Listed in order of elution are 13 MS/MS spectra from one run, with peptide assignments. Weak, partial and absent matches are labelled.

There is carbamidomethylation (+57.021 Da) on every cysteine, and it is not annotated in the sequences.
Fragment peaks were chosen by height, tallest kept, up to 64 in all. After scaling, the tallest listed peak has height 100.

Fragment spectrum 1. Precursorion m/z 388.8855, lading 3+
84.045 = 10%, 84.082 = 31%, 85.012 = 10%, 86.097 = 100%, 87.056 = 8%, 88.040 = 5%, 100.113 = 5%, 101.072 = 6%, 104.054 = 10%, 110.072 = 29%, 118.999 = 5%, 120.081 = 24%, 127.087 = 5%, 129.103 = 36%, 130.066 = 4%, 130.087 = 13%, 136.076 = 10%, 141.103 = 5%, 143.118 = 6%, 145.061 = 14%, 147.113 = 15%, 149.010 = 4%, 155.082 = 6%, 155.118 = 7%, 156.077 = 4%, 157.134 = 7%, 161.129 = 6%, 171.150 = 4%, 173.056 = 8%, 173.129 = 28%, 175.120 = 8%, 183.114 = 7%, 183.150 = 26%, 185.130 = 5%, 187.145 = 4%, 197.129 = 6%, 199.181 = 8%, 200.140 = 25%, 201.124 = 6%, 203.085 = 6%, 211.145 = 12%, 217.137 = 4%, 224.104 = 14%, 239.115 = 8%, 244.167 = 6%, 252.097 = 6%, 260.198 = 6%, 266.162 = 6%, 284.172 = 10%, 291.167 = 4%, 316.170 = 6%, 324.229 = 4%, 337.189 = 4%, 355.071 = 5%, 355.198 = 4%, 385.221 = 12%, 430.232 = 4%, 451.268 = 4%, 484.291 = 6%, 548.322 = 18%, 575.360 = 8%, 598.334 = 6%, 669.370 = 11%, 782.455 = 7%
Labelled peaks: 147.113 = y1, 284.172 = y2, 385.221 = y3, 484.291 = y4, 598.334 = y5, 669.370 = y6, 782.455 = y7, 173.056 = b2, 129.103 = y1-H2O, 130.087 = y1-NH3, 266.162 = y2-H2O, 252.097 = b3-H2O, 88.040 = a1, 145.061 = a2, 324.229 = internal-PIL, 84.082 = K-NH3 immonium, 86.097 = L/I immonium, 87.056 = N immonium, 110.072 = H immonium
Potential peptides:
  N[+0.9840]GPILANVTHK (0.95)
Calculated monoisotopic mass: 1163.6299 Da
Precursor error: +4.1 ppm
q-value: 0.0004
Precursor neutral mass: 1163.635 Da
Order taken from the database: N1-G2, P3-I4

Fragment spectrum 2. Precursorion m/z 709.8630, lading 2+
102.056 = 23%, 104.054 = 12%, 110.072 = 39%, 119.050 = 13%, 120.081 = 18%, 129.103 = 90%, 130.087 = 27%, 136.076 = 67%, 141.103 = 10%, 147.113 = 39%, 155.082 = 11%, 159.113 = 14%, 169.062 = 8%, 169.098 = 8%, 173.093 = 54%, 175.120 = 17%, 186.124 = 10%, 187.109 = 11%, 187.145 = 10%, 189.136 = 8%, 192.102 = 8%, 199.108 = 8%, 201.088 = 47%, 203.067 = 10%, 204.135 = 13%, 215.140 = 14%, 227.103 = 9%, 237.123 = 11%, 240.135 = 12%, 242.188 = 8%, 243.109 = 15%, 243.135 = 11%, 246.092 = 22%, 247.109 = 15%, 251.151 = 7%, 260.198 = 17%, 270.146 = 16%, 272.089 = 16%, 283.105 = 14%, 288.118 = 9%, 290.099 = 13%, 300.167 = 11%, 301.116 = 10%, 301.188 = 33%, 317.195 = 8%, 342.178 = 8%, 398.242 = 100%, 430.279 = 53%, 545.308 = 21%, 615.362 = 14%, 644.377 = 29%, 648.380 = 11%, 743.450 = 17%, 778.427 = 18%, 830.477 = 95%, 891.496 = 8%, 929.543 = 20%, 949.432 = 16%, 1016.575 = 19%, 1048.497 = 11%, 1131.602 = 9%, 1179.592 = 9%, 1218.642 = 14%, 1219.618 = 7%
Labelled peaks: 147.113 = y1, 204.135 = y2, 648.380 = y6, 243.109 = b3, 342.178 = b4, 129.103 = y1-H2O, 130.087 = y1-NH3, 186.124 = y2-H2O, 187.109 = y2-NH3, 110.072 = H immonium, 120.081 = F immonium
Potential peptides:
  AGNVFSGHPFLSGK picked at isotope +1 (0.50)
Precursor neutral mass: 1417.711 Da (M+1 peak)

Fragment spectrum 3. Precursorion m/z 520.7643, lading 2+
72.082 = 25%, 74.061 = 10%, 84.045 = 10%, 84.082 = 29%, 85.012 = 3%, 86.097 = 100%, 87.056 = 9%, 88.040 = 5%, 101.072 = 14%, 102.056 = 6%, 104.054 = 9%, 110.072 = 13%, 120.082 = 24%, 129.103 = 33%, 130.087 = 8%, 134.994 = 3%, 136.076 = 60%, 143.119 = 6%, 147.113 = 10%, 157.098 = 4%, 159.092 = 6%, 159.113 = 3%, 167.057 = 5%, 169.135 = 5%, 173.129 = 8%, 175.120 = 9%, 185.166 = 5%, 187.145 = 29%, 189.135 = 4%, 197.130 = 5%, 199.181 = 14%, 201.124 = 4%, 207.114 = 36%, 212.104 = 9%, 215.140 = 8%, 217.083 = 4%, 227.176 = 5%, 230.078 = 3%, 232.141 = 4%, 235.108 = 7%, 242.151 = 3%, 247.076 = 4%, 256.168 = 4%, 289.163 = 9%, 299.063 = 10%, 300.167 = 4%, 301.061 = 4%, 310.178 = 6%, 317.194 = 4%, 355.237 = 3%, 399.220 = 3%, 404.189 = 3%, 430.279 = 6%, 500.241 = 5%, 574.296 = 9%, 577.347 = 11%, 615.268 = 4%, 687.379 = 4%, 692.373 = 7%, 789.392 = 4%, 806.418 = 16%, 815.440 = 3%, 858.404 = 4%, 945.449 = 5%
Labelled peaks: 189.135 = y1, 317.194 = y2, 430.279 = y3, 577.347 = y4, 692.373 = y5, 806.418 = y6, 235.108 = b2, 300.167 = y2-NH3, 789.392 = y6-NH3, 207.114 = a2, 230.078 = internal-ND, 242.151 = internal-LQ, 84.045 = Q-NH3 immonium, 86.097 = L/I immonium, 87.056 = N immonium, 88.040 = D immonium, 101.072 = Q immonium, 120.082 = F immonium, 136.076 = Y immonium
Potential peptides:
  AYNDFLQR[+14.0157] (0.70)
Precursor neutral mass: 1039.514 Da

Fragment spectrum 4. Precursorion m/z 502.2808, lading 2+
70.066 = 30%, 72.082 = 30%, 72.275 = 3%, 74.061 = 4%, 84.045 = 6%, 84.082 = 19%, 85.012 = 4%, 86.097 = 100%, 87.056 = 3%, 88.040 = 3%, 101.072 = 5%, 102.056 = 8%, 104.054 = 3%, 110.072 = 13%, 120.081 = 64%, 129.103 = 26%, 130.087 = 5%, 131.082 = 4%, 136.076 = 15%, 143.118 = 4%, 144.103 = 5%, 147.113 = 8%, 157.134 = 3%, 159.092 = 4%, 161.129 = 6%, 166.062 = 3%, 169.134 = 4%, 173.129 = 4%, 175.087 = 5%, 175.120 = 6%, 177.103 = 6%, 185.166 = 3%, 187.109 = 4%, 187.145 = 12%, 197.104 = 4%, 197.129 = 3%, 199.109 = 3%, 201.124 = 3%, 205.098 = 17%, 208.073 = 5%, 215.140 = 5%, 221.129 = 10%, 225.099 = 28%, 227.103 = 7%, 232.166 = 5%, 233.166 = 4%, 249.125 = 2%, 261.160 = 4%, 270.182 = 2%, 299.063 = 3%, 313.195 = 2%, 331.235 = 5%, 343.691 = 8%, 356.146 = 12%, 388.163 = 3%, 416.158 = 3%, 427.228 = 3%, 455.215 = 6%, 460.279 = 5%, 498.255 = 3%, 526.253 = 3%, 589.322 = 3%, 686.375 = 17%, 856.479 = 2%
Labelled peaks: nothing assigned
Potential peptides: none found
Precursor neutral mass: 1002.547 Da

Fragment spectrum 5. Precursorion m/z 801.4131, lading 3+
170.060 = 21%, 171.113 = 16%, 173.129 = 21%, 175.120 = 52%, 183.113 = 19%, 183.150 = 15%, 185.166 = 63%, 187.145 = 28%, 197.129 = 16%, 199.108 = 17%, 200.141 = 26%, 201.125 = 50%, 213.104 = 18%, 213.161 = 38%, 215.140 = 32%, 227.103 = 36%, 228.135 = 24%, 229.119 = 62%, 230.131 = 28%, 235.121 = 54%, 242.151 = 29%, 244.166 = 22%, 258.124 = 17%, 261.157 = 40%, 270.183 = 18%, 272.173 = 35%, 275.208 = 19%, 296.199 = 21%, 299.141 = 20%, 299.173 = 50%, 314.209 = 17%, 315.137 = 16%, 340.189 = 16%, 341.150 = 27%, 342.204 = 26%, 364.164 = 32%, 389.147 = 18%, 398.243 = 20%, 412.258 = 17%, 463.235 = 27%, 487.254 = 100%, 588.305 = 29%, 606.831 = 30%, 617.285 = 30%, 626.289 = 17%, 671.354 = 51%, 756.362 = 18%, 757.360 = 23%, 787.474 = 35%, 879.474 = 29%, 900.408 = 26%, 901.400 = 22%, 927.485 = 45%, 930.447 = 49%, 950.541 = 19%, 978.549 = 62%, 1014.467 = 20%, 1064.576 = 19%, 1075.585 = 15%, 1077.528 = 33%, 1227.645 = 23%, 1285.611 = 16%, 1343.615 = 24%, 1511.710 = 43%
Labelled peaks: 175.120 = y1, 930.447 = y8, 1077.528 = y9, 1285.611 = y11, 1511.710 = y13, 756.362 = y13++, 213.161 = b2, 314.209 = b3, 296.199 = b3-H2O, 185.166 = a2
Potential peptides:
  VITLNPNHPEAHFGMGSIYFR picked at isotope +2 (0.85)
Calculated monoisotopic mass: 2399.1845 Da
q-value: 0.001
Species: Kuenenia stuttgartiensis
Precursor neutral mass: 2401.217 Da (M+2 peak)
Order taken from the database: V1-I2, L4-H8, P9-E10, A11-H12, G14-F20

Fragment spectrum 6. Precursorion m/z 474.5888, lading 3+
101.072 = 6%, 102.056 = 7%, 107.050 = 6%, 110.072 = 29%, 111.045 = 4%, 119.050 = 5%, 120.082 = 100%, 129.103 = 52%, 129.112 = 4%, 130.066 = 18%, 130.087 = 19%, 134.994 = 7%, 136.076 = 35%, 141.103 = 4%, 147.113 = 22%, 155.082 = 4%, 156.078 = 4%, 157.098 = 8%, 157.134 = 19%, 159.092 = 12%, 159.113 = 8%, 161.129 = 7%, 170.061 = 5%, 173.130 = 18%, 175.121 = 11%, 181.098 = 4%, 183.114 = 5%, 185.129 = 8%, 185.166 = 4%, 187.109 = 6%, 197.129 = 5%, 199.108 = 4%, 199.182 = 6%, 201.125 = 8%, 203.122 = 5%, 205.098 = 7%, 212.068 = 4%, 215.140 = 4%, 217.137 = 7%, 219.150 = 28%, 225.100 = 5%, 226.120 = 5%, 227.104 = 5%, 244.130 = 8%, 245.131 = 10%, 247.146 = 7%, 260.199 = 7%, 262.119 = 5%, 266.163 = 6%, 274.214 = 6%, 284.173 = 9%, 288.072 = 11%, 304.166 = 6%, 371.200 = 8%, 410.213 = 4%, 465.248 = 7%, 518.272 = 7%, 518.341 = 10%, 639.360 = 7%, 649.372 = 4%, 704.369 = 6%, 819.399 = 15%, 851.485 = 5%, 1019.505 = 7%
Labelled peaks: 147.113 = y1, 284.173 = y2, 371.200 = y3, 518.272 = y4, 704.369 = y6, 819.399 = y7, 1019.505 = y9, 247.146 = b2, 304.166 = b3, 129.103 = y1-H2O, 130.087 = y1-NH3, 266.163 = y2-H2O, 219.150 = a2, 226.120 = internal-GVS-H2O, 244.130 = internal-GVS, 110.072 = H immonium, 120.082 = F immonium
Potential peptides:
  VFGVSIDSVFSHK (0.99)
Calculated monoisotopic mass: 1420.7351 Da
Precursor error: +6.7 ppm
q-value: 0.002
Precursor neutral mass: 1420.745 Da
Peptide ends: one end was not made by the enzyme
Order taken from the database: V1-F2, S5-I6, S8-V9

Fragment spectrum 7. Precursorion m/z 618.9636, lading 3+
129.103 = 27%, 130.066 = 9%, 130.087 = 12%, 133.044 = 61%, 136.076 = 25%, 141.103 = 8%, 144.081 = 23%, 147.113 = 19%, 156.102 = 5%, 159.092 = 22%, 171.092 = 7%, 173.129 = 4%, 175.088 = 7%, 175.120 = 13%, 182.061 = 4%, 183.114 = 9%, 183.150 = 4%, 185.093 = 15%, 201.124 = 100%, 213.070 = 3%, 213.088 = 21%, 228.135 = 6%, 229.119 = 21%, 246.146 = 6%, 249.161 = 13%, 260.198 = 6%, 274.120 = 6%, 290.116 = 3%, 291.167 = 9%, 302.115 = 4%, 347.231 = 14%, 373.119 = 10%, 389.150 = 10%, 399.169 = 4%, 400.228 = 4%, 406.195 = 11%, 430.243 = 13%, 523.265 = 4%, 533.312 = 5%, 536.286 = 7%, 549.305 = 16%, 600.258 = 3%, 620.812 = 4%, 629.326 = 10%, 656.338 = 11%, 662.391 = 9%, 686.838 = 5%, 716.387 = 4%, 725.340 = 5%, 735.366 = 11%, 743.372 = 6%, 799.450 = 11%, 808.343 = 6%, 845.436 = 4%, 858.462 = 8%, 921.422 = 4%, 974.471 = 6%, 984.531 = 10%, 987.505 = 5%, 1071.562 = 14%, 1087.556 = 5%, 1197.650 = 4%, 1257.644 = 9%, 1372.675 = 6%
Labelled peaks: 175.120 = y1, 430.243 = y4, 656.338 = y6, 743.372 = y7, 213.088 = b2-H2O, 136.076 = Y immonium
Potential peptides:
  TEDDYLFGGISPEPSAR picked at isotope +1 (0.60)
Precursor neutral mass: 1853.869 Da (M+1 peak)

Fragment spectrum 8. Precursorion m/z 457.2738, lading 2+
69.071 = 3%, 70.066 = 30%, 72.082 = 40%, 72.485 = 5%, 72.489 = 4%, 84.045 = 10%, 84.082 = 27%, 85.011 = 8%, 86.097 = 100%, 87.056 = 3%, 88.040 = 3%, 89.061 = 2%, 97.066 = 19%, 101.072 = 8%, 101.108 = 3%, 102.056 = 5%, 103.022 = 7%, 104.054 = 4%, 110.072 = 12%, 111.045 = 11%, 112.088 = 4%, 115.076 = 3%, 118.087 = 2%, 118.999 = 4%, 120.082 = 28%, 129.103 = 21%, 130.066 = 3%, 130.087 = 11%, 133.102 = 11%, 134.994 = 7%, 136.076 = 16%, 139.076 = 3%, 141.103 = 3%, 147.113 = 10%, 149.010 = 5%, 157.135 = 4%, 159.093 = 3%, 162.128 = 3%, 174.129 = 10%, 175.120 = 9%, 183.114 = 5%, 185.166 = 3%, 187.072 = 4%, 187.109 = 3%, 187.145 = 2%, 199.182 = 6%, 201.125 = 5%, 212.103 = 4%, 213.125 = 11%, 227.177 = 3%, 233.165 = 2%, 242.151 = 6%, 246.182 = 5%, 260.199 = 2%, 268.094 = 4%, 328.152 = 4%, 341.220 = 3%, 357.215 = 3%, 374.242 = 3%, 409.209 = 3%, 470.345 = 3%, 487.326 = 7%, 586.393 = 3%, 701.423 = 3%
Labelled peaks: 147.113 = y1, 246.182 = y2, 374.242 = y3, 487.326 = y4, 586.393 = y5, 701.423 = y6, 213.125 = b2, 328.152 = b3, 129.103 = y1-H2O, 130.087 = y1-NH3, 357.215 = y3-NH3, 409.209 = b4-H2O, 341.220 = internal-VLQ, 72.082 = V immonium, 84.045 = Q-NH3 immonium, 84.082 = K-NH3 immonium, 86.097 = L/I immonium, 88.040 = D immonium, 101.072 = Q immonium, 101.108 = K immonium
Potential peptides:
  [+27.9949]-IADVLQVK (0.70)
Precursor neutral mass: 912.533 Da

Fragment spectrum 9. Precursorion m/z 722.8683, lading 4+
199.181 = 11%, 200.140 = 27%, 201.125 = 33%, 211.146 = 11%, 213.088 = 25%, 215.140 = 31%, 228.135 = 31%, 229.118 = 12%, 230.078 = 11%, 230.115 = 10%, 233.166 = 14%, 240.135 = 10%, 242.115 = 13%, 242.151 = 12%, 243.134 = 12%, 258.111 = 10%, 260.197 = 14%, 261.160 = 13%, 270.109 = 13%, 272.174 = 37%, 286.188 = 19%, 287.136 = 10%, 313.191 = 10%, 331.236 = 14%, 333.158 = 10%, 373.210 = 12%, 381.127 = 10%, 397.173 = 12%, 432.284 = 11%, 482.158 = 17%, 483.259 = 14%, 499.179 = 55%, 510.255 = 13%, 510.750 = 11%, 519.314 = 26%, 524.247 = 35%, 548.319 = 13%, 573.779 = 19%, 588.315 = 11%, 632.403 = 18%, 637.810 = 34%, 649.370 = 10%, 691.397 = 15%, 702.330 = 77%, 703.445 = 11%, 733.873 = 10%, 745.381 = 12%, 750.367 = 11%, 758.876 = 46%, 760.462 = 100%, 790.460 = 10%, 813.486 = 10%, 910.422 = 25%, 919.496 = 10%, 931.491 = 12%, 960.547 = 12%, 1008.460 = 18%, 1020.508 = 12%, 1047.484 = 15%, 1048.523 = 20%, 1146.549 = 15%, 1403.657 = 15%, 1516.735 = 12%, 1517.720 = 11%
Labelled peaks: 260.197 = y2, 331.236 = y3, 432.284 = y4, 519.314 = y5, 632.403 = y6, 703.445 = y7, 760.462 = y8, 910.422 = b7, 1047.484 = b8, 524.247 = b8++, 1146.549 = b9, 573.779 = b9++, 637.810 = b10++, 1403.657 = b11, 702.330 = b11++, 1516.735 = b12, 758.876 = b12++, 750.367 = b12-NH3++, 200.140 = internal-VQ-CO, 201.125 = internal-LS, 211.146 = internal-LP, 213.088 = internal-PD, 215.140 = internal-EL-CO, 228.135 = internal-VQ, 229.118 = internal-DL, 230.078 = internal-ND, 230.115 = internal-QE-CO, 242.151 = internal-LGA, 243.134 = internal-EL, 258.111 = internal-QE, 270.109 = internal-PDG, 373.210 = internal-ALST, 499.179 = internal-PDGND
Potential peptides:
  RFEAYGWHVQELPDGNDLGALSTAIK picked at isotope +1 (0.70)
  RFEAYGWHVQELPDGN[+0.9840]DLGALSTAIK (0.30)
Species: Kuenenia stuttgartiensis
Precursor neutral mass: 2887.444 Da (M+1 peak)

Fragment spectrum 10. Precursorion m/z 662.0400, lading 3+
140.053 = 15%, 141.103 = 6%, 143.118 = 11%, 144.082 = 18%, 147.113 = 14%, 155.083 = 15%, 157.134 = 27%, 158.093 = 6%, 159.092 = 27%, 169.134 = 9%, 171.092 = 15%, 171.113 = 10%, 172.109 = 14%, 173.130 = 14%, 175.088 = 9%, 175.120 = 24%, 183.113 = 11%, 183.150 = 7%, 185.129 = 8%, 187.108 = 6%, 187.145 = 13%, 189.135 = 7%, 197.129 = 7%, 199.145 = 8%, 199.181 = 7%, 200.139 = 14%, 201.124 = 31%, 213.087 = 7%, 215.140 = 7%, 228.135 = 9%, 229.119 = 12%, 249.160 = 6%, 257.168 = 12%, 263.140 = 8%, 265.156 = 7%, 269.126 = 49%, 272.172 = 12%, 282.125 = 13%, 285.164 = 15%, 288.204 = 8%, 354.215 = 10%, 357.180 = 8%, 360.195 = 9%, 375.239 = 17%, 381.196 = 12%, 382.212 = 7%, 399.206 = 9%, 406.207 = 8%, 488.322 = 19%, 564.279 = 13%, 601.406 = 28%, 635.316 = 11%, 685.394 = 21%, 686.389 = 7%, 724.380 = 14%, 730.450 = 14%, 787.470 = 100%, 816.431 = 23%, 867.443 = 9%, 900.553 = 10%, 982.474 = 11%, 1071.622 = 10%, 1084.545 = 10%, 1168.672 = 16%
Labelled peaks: 189.135 = y1, 288.204 = y2, 375.239 = y3, 488.322 = y4, 601.406 = y5, 730.450 = y6, 787.470 = y7, 900.553 = y8, 1071.622 = y10, 1168.672 = y11, 685.394 = b6, 816.431 = b7, 1084.545 = b10, 172.109 = y1-NH3, 269.126 = internal-PGN, 357.180 = internal-QEV, 382.212 = internal-PGNI, 399.206 = internal-IMPG
Potential peptides:
  KQEVSIMPGNIGELLSVR[+14.0157] (0.85)
Calculated monoisotopic mass: 1983.0823 Da
Precursor error: +8.0 ppm
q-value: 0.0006
Precursor neutral mass: 1983.098 Da
Order taken from the database: K1-I6, G9-N10

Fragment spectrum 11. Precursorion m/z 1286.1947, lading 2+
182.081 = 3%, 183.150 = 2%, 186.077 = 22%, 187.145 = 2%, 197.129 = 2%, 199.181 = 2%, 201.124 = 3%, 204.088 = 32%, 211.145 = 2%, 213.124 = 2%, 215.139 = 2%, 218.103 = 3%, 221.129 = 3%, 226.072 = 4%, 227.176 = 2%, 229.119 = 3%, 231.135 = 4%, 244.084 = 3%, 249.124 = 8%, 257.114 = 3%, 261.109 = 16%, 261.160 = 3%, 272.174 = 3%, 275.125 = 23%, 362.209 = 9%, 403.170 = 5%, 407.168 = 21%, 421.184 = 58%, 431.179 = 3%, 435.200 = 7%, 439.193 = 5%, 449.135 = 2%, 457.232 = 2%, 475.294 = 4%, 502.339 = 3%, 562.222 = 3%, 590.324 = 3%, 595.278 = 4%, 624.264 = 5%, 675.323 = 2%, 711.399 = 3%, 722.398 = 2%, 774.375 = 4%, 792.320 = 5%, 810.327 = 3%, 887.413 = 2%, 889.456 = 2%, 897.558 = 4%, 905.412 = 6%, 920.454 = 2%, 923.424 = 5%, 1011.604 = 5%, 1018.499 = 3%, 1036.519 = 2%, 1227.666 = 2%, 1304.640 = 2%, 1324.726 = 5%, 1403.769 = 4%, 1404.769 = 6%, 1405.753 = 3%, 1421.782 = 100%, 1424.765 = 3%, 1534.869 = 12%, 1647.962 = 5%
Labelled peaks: 502.339 = y4, 897.558 = y8, 1011.604 = y9, 1227.666 = y11, 1324.726 = y12, 1421.782 = y13, 711.399 = y13++, 1534.869 = y14, 1647.962 = y15, 249.124 = b2, 362.209 = b3, 475.294 = b4, 590.324 = b5, 923.424 = b8, 1036.519 = b9, 1403.769 = y13-H2O, 1404.769 = y13-NH3, 774.375 = b7-H2O, 905.412 = b8-H2O, 1018.499 = b9-H2O, 221.129 = a2, 183.150 = internal-IP-CO, 187.145 = internal-TI-CO, 197.129 = internal-TI-H2O, 199.181 = internal-LI-CO, 201.124 = internal-VT, 211.145 = internal-IP, 215.139 = internal-TI, 227.176 = internal-LI, 229.119 = internal-ID, 261.160 = internal-FL, 431.179 = internal-IDDS, 449.135 = internal-DDSM, 457.232 = internal-LIDD
Potential peptides:
  TFLIDDSMIIPPSENPAQVTIIR picked at isotope +1 (0.99)
Calculated monoisotopic mass: 2569.3462 Da
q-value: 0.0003
Species: Kuenenia stuttgartiensis
Precursor neutral mass: 2570.375 Da (M+1 peak)
Order taken from the database: T1-F2, D6-M8, S13-E14, P16-V19, T20-R23

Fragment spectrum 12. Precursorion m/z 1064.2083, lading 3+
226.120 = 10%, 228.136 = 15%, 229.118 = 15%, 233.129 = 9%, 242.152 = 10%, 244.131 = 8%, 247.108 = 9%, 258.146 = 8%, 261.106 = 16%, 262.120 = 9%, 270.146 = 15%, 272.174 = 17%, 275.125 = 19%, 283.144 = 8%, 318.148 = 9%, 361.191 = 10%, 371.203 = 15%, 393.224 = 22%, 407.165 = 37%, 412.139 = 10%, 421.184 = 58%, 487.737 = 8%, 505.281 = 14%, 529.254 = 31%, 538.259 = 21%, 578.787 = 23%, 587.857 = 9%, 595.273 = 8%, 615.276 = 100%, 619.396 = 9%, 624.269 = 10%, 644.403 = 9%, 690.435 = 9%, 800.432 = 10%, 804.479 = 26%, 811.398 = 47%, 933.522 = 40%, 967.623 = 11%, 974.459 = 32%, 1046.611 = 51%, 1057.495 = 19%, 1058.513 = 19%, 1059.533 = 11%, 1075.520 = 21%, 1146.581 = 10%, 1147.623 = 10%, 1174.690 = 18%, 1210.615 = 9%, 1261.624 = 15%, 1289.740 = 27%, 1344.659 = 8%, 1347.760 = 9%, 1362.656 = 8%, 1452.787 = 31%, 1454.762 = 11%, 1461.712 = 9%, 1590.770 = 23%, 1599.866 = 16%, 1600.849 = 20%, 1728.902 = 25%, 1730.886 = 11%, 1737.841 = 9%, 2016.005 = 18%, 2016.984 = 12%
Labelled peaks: 393.224 = y3, 619.396 = y5, 690.435 = y6, 804.479 = y7, 933.522 = y8, 1046.611 = y9, 1174.690 = y10, 587.857 = y10++, 1289.740 = y11, 1452.787 = y12, 1599.866 = y13, 800.432 = y13++, 1728.902 = y14, 371.203 = b3, 615.276 = b5, 811.398 = b7, 974.459 = b8, 487.737 = b8++, 1075.520 = b9, 538.259 = b9++, 1261.624 = b11, 1362.656 = b12, 1461.712 = b13, 1590.770 = b14, 1737.841 = b15, 1057.495 = b9-H2O, 529.254 = b9-H2O++, 578.787 = b10-H2O++, 1344.659 = b12-H2O, 229.118 = internal-VE, 244.131 = internal-DK
Potential peptides:
  RVDEDPVYTVSTVEFYDKLENALIAFR picked at isotope +1 (0.99)
Calculated monoisotopic mass: 3188.6030 Da
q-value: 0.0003
Precursor neutral mass: 3189.603 Da (M+1 peak)
Order taken from the database: R1-D3, E4-D5, P6-V7, V10-S11, A25-R27

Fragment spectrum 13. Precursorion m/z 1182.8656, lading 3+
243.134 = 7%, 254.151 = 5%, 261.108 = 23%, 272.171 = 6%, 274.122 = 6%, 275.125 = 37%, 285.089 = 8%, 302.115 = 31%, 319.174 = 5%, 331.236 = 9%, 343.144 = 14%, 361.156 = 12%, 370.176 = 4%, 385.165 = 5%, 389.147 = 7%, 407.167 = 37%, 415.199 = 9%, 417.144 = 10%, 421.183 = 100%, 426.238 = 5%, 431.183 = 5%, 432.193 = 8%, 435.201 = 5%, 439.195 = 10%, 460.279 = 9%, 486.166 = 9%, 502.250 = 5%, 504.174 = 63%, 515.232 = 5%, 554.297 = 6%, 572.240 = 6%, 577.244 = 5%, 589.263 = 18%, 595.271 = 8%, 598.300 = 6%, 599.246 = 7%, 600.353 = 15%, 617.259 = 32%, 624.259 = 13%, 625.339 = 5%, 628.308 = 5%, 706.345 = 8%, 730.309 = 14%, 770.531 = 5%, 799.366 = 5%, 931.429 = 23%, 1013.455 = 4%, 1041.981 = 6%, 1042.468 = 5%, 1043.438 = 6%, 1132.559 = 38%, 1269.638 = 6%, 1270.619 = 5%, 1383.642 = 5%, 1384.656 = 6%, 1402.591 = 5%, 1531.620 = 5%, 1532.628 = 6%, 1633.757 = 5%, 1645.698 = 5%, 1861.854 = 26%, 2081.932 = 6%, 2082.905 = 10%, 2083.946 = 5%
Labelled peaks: 331.236 = y3, 460.279 = y4, 706.345 = y6, 1132.559 = y10, 1633.757 = y14, 1861.854 = y16, 931.429 = y16++, 2081.932 = y18, 389.147 = b3, 504.174 = b4, 617.259 = b5, 486.166 = b4-H2O, 599.246 = b5-H2O, 361.156 = a3, 589.263 = a5, 415.199 = internal-WDI, 417.144 = internal-DWD, 432.193 = internal-CSIA
Potential peptides:
  SDWDIICSIATAMGYPMSYNHPSEIMDEIAK picked at isotope +1 (0.90)
Calculated monoisotopic mass: 3544.5659 Da
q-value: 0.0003
Precursor neutral mass: 3545.575 Da (M+1 peak)
Order taken from the database: S1-W3, I6-M13, G14-Y15, P16-M17, S18-H21, P22-I25, M26-D27, I29-K31

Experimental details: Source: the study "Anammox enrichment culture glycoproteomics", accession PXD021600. Species in the dataset: Candidatus Kuenenia stuttgartensis and Candidatus Brocadia sapporoensis. Recorded for this sample: material: enrichment culture biomass. Peptides were generated by digestion with trypsin. The peptide ions were fragmented by HCD; the mass spectrometer was Q Exactive.